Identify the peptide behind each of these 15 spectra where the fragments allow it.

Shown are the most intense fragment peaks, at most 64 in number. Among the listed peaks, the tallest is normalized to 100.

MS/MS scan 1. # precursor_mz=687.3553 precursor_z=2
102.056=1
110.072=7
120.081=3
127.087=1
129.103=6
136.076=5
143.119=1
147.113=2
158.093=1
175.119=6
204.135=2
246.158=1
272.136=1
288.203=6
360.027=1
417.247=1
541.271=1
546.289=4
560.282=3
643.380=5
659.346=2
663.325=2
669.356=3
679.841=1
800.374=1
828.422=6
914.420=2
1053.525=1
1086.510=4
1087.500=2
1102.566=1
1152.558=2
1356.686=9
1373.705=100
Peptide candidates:
1. RDGLALSDEEIR: 90%
Annotated peaks:
- 102.056: imm. E
- 158.093: y1-NH3
- 175.119: y1
- 272.136: b2
- 288.203: y2
- 417.247: y3
- 546.289: y4
- 828.422: b8
- 1086.510: b10
- 1102.566: y10
- 1373.705: precursor

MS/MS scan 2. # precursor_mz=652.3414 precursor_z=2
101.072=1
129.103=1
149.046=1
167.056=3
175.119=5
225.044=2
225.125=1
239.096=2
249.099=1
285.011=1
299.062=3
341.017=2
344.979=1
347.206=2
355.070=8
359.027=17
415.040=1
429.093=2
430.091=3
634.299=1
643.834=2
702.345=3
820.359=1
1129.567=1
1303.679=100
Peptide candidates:
1. LGQFRPEETAR: 90%
Annotated peaks:
- 101.072: imm. Q
- 175.119: y1
- 347.206: y3
- 643.834: precursor-NH3++
- 702.345: y6
- 1129.567: b10
- 1303.679: precursor

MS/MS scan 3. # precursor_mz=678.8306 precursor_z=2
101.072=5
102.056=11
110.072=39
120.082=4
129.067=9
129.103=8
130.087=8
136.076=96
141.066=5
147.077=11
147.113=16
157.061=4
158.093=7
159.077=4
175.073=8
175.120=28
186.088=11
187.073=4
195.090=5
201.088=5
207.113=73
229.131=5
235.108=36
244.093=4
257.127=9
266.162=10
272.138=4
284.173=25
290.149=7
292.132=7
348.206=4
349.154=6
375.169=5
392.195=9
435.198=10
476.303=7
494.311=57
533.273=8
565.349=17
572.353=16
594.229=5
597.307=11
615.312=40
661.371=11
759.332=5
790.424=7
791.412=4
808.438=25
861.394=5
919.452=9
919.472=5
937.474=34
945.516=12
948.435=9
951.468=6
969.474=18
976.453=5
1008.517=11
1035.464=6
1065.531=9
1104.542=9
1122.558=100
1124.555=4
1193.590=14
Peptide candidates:
1. YAGGAEENAPLHK: 99%
Annotated peaks:
- 101.072: internal AG-CO
- 102.056: imm. E
- 110.072: imm. H
- 129.067: internal AG
- 129.103: y1-H2O
- 130.087: y1-NH3
- 136.076: imm. Y
- 147.113: y1
- 158.093: internal NA-CO
- 186.088: internal NA
- 201.088: internal AE
- 207.113: a2
- 235.108: b2
- 244.093: internal EN
- 257.127: internal AGGA
- 266.162: y2-H2O
- 284.173: y2
- 292.132: b3
- 348.206: internal PLH
- 349.154: b4
- 476.303: y4-H2O
- 494.311: y4
- 533.273: y10++
- 565.349: y5
- 597.307: y12++
- 790.424: y7-H2O
- 791.412: y7-NH3
- 808.438: y7
- 919.472: y8-H2O
- 937.474: y8
- 1008.517: y9
- 1065.531: y10
- 1104.542: y11-H2O
- 1122.558: y11
- 1193.590: y12

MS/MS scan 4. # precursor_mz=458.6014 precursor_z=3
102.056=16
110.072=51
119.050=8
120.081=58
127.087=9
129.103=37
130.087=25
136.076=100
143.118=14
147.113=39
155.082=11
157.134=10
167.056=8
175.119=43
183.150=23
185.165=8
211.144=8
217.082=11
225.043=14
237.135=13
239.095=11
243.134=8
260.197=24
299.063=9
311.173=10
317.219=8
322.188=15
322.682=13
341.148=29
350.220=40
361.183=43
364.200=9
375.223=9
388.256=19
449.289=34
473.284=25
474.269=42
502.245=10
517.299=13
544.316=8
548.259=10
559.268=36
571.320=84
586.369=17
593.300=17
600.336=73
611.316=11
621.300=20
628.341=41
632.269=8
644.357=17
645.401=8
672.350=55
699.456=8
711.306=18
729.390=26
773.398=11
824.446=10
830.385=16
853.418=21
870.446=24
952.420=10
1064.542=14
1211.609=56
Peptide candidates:
1. LVHVPVTGPLGER: 50%
2. IVHVPVTGPLGER: 50%
The sequence fits with Ile and with Leu.
Annotated peaks under the best match:
- 102.056: imm. E
- 110.072: imm. H
- 175.119: y1
- 185.165: a2
- 350.220: b3
- 361.183: y3
- 449.289: b4
- 474.269: y4
- 571.320: y5
- 611.316: y6-NH3
- 628.341: y6
- 729.390: y7

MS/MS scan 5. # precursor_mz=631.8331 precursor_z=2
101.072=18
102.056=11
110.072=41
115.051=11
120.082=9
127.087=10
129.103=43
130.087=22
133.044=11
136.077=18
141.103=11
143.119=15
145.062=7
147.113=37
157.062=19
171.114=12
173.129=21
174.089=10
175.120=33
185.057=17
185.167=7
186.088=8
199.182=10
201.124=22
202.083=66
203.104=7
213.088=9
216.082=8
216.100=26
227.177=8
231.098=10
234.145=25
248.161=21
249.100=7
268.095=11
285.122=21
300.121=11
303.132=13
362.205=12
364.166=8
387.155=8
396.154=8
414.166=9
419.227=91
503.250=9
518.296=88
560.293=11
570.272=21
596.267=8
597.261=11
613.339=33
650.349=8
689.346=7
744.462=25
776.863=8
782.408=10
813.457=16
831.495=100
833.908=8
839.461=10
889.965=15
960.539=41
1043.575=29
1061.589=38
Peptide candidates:
1. SNTESIIVGQSK: 99%
Annotated peaks:
- 101.072: imm. Q
- 102.056: imm. E
- 129.103: y1-H2O
- 130.087: y1-NH3
- 147.113: y1
- 173.129: internal SI-CO
- 174.089: a2
- 185.057: b2-NH3
- 186.088: internal GQ
- 199.182: internal II-CO
- 201.124: internal SI
- 202.083: b2
- 203.104: internal TE-CO
- 213.088: internal TE-H2O
- 216.100: internal NT
- 227.177: internal II
- 231.098: internal TE
- 234.145: y2
- 285.122: b3-H2O
- 303.132: b3
- 362.205: y3
- 414.166: b4-H2O
- 419.227: y4
- 518.296: y5
- 744.462: y7
- 831.495: y8
- 960.539: y9
- 1043.575: y10-H2O
- 1061.589: y10

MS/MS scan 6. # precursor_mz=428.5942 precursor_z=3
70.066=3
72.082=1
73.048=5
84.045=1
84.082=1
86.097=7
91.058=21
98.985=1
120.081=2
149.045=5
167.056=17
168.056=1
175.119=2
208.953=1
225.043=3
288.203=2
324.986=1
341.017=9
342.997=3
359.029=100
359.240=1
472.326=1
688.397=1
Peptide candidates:
1. KIGSPITDLALR: 50%
2. PARRPFSLALR: 40%
Another sequence also explains some of the peaks.
Annotated peaks under the best match:
- 70.066: imm. P
- 84.082: imm. K-NH3
- 86.097: imm. L/I
- 175.119: y1
- 288.203: y2
- 359.240: y3
- 472.326: y4
- 688.397: y6

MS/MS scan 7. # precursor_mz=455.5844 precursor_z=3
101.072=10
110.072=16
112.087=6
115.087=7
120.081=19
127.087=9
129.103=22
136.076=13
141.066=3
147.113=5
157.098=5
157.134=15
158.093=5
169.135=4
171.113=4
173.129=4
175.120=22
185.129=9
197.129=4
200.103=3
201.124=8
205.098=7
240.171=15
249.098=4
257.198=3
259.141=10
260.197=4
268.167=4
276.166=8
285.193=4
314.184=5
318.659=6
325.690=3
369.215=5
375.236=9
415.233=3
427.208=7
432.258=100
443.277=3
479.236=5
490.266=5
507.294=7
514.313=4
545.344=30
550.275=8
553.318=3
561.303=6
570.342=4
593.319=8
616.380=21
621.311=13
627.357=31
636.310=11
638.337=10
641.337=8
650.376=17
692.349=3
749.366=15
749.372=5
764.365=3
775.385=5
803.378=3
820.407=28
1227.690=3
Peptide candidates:
1. GGVQHAAQALGVTR: 99%
Annotated peaks:
- 101.072: imm. Q
- 110.072: imm. H
- 112.087: imm. R-NH3
- 129.103: internal GV-CO
- 157.098: internal GV
- 157.134: internal AL-CO
- 158.093: y1-NH3
- 171.113: internal LG
- 173.129: internal VT-CO
- 175.120: y1
- 185.129: internal AL
- 200.103: internal AQ
- 201.124: internal VT
- 259.141: y2-NH3
- 276.166: y2
- 375.236: y3
- 415.233: y4-NH3
- 432.258: y4
- 479.236: b5
- 545.344: y5
- 550.275: b6
- 593.319: a7
- 616.380: y6
- 621.311: b7
- 749.366: b8
- 803.378: b9-NH3
- 820.407: b9

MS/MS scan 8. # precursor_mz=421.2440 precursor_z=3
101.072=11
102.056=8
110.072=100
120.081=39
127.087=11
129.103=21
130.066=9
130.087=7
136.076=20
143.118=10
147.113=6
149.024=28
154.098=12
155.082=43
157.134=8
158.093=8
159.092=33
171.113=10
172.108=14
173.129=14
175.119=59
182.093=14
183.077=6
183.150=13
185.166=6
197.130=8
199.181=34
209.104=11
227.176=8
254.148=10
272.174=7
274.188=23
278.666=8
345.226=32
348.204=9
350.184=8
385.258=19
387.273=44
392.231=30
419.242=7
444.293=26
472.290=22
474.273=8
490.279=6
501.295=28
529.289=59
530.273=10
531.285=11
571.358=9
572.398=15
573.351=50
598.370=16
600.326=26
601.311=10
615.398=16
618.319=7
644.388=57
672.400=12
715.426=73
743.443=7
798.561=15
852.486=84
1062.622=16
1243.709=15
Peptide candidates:
1. QAPLHAAWLVR: 99%
Annotated peaks:
- 101.072: a1
- 110.072: imm. H
- 158.093: y1-NH3
- 159.092: imm. W
- 172.108: a2
- 175.119: y1
- 182.093: b2-H2O
- 183.077: b2-NH3
- 209.104: internal HA
- 274.188: y2
- 278.666: y4-NH3++
- 348.204: internal PLH
- 387.273: y3
- 392.231: b4-H2O
- 419.242: internal APLH
- 490.279: internal PLHAA
- 529.289: b5-H2O
- 530.273: b5-NH3
- 573.351: y4
- 600.326: b6-H2O
- 601.311: b6-NH3
- 644.388: y5
- 715.426: y6
- 852.486: y7
- 1062.622: y9

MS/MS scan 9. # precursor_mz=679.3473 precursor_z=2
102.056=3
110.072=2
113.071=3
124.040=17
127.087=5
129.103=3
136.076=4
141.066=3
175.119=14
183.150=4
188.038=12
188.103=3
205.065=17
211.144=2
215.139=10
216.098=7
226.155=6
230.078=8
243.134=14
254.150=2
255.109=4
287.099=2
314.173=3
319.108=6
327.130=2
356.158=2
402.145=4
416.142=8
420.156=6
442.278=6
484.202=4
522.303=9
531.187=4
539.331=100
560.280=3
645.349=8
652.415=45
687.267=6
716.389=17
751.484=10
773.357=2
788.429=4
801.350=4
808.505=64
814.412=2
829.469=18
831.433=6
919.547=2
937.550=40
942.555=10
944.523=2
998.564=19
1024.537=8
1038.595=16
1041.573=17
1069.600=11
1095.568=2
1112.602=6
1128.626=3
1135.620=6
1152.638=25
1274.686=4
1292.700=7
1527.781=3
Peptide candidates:
1. NDGEILAGIYHR: 90%
Annotated peaks:
- 102.056: imm. E
- 110.072: imm. H
- 136.076: imm. Y
- 175.119: y1
- 230.078: b2
- 287.099: b3
- 416.142: b4
- 645.349: y5
- 716.389: y6
- 829.469: y7
- 942.555: y8
- 1128.626: y10
Likely interfering peptide: GM[+15.9949]NTEGVLPGPLR/2 at m/z 678.85, with b2 205.065, b3 319.108, b4 420.156, y4 442.278, y5 539.331, y6 652.415, y7 751.484, y8 808.505, y9 937.550, y10 1038.595, y11 1152.638

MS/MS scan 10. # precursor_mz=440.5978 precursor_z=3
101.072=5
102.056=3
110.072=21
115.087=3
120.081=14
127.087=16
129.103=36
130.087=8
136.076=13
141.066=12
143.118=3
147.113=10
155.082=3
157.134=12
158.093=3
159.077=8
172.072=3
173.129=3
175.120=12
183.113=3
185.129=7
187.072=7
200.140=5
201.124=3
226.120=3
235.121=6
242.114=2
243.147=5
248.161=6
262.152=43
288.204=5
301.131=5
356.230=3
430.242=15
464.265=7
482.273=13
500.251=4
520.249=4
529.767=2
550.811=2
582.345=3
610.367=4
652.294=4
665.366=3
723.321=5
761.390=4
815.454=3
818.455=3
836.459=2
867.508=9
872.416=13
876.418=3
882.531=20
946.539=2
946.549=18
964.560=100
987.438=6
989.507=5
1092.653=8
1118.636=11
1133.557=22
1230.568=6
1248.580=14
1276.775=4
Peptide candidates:
1. NIKKGGYIASLR: 90%
Annotated peaks:
- 136.076: imm. Y
- 158.093: y1-NH3
- 175.120: y1
- 200.140: a2
- 243.147: internal KGG
- 288.204: y2
- 356.230: b3
- 818.455: y8-H2O
- 836.459: y8
- 946.549: y9-H2O
- 964.560: y9
- 1092.653: y10

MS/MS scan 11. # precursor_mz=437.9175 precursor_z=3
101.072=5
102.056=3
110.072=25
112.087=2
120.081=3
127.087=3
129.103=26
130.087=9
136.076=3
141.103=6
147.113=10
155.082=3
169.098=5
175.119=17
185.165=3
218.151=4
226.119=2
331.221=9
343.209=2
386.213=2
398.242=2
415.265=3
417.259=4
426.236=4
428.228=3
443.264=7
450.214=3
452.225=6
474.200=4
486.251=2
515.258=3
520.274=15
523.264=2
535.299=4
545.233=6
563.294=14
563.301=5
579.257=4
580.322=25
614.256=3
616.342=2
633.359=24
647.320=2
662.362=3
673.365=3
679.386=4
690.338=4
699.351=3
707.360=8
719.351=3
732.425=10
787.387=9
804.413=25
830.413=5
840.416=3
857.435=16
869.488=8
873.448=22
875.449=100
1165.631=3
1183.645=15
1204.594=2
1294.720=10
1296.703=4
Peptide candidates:
1. KGSGIHVISSQAK: 99%
Annotated peaks:
- 101.072: imm. Q
- 110.072: imm. H
- 129.103: y1-H2O
- 130.087: y1-NH3
- 147.113: y1
- 169.098: b2-NH3
- 218.151: y2
- 415.265: a5
- 426.236: b5-NH3
- 443.264: b5
- 520.274: y5
- 563.294: b6-NH3
- 580.322: b6
- 633.359: y6
- 662.362: b7-NH3
- 679.386: b7
- 732.425: y7
- 869.488: y8
- 1165.631: b12
- 1183.645: y12

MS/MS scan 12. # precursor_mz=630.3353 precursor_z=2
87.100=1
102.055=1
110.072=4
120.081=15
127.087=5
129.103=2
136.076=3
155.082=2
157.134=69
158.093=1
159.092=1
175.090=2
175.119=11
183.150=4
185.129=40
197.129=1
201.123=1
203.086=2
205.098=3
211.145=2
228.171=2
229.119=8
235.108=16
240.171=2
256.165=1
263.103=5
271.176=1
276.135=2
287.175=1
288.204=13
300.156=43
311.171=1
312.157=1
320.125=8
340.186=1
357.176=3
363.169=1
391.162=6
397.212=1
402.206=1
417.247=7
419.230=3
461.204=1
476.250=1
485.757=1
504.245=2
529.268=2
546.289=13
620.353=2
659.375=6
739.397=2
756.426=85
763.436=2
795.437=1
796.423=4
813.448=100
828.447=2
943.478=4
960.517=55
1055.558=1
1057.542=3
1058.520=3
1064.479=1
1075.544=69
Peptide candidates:
1. ALDFGPIEELR: 99%
Annotated peaks:
- 102.055: imm. E
- 120.081: imm. F
- 127.087: internal GP-CO
- 155.082: internal GP
- 157.134: a2
- 158.093: y1-NH3
- 175.119: y1
- 183.150: internal PI-CO
- 185.129: b2
- 201.123: internal LD-CO
- 205.098: internal FG
- 211.145: internal PI
- 229.119: internal LD
- 235.108: internal DF-CO
- 263.103: internal DF
- 271.176: y2-NH3
- 288.204: y2
- 300.156: b3
- 320.125: internal DFG
- 340.186: internal PIE
- 397.212: internal GPIE
- 417.247: y3
- 476.250: a5
- 504.245: b5
- 529.268: y4-NH3
- 546.289: y4
- 659.375: y5
- 739.397: y6-NH3
- 756.426: y6
- 795.437: y7-H2O
- 796.423: y7-NH3
- 813.448: y7
- 960.517: y8
- 1057.542: y9-H2O
- 1058.520: y9-NH3
- 1075.544: y9

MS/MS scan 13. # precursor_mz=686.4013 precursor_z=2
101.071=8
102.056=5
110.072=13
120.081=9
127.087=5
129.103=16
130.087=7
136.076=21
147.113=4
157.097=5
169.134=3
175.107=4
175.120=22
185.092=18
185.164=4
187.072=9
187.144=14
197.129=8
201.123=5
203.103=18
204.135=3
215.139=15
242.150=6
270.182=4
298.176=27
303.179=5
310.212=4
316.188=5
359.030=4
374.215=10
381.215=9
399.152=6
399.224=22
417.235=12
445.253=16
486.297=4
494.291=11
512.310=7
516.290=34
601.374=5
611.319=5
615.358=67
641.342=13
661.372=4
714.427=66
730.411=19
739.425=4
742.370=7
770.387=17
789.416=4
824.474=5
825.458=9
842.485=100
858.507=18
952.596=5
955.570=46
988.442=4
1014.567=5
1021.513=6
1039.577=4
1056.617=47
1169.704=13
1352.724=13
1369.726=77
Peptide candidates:
1. TTLTLQVVAAAQR: 99%
Annotated peaks:
- 101.071: imm. Q
- 175.107: a2
- 175.120: y1
- 185.092: b2-H2O
- 187.144: internal TL-CO
- 197.129: internal TL-H2O
- 203.103: b2
- 215.139: internal TL
- 242.150: internal LQ
- 270.182: internal VVA
- 298.176: b3-H2O
- 303.179: y2
- 316.188: b3
- 374.215: y3
- 399.224: b4-H2O
- 417.235: b4
- 445.253: y4
- 512.310: b5-H2O
- 516.290: y5
- 615.358: y6
- 714.427: y7
- 825.458: y8-NH3
- 842.485: y8
- 955.570: y9
- 1056.617: y10
- 1169.704: y11

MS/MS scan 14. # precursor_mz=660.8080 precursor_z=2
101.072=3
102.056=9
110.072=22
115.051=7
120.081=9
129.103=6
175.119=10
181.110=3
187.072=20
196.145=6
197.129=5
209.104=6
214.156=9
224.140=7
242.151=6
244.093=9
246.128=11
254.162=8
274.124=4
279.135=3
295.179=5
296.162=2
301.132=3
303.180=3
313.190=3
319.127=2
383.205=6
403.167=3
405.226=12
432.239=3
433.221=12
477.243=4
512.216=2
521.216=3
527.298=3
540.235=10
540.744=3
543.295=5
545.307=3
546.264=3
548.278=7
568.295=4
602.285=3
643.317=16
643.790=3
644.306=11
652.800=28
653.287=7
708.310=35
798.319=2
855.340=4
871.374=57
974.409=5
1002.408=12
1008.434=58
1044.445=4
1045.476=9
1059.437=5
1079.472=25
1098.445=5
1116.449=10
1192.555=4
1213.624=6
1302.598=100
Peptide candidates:
1. QLAHYC[+57.0215]ASQSR: 99%
Annotated peaks:
- 101.072: a1
- 110.072: imm. H
- 175.119: y1
- 181.110: internal AH-CO
- 209.104: internal AH
- 214.156: a2
- 224.140: b2-H2O
- 242.151: b2
- 295.179: b3-H2O
- 296.162: b3-NH3
- 301.132: internal HY
- 313.190: b3
- 432.239: b4-H2O
- 433.221: b4-NH3
- 477.243: y4
- 540.235: y9++
- 548.278: y5
- 708.310: y6
- 871.374: y7
- 1008.434: y8
- 1079.472: y9
- 1192.555: y10

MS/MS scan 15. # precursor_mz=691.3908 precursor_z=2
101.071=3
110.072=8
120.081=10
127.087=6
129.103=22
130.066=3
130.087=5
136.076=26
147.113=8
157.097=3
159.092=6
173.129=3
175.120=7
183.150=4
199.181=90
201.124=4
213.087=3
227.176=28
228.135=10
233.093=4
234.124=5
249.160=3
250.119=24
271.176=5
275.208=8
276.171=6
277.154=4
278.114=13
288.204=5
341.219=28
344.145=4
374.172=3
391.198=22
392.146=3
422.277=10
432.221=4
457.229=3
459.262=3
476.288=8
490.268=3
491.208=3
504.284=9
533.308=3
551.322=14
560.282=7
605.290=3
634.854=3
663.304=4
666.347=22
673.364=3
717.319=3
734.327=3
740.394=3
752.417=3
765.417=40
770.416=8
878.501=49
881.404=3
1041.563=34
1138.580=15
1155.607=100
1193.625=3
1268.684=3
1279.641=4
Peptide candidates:
1. LINYLVDEFKK: 99%
Annotated peaks:
- 120.081: imm. F
- 129.103: y1-H2O
- 130.087: y1-NH3
- 136.076: imm. Y
- 147.113: y1
- 199.181: a2
- 227.176: b2
- 228.135: internal IN
- 249.160: internal YL-CO
- 250.119: internal NY-CO
- 275.208: y2
- 276.171: internal FK
- 277.154: internal YL
- 278.114: internal NY
- 341.219: b3
- 344.145: internal VDE
- 391.198: internal INY
- 392.146: internal DEF
- 422.277: y3
- 457.229: internal LVDE
- 476.288: a4
- 490.268: internal NYLV
- 504.284: b4
- 533.308: y4-H2O
- 551.322: y4
- 634.854: y10++
- 666.347: y5
- 765.417: y6
- 878.501: y7
- 1041.563: y8
- 1138.580: y9-NH3
- 1155.607: y9
- 1268.684: y10

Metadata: Sample species: Enterobacter cloacae. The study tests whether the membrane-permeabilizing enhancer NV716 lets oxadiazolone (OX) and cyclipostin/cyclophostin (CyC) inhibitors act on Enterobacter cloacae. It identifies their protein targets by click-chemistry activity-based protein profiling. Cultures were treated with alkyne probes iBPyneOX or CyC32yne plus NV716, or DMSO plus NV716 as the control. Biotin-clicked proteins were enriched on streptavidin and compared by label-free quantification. Digestion protease: trypsin. Instrument of acquisition: Q Exactive Plus. Fragments with a clear isotope pattern were recalculated as singly charged ions.